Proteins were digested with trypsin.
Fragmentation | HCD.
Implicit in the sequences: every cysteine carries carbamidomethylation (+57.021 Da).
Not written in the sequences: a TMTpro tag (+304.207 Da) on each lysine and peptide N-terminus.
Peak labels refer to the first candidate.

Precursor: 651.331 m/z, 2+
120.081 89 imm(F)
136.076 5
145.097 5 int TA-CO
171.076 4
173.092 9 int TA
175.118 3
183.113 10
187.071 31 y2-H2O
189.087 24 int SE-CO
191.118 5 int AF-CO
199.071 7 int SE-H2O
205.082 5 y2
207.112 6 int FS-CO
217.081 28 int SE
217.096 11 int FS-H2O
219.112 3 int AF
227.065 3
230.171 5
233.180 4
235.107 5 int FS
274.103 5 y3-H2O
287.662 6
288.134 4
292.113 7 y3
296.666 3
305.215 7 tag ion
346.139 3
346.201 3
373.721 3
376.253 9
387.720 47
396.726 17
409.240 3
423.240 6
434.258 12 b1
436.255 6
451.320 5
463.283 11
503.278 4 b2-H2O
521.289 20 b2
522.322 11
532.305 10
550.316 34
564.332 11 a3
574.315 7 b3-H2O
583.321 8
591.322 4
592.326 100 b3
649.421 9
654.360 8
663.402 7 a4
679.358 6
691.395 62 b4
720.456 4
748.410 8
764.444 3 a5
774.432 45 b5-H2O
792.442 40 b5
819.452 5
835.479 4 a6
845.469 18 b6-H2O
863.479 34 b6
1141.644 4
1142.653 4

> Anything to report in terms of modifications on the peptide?
No, none to report.

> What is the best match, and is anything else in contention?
{"ESAVTAFSEG": "firm"}

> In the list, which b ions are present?
b1, b2, b3, b4, b5 and b6.

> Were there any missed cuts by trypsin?
Missed cleavages: none.

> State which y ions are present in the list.
y2 and y3.

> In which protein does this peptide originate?
Suppressor of tumorigenicity 14 protein (ST14, Q9Y5Y6), residues 140 to 149.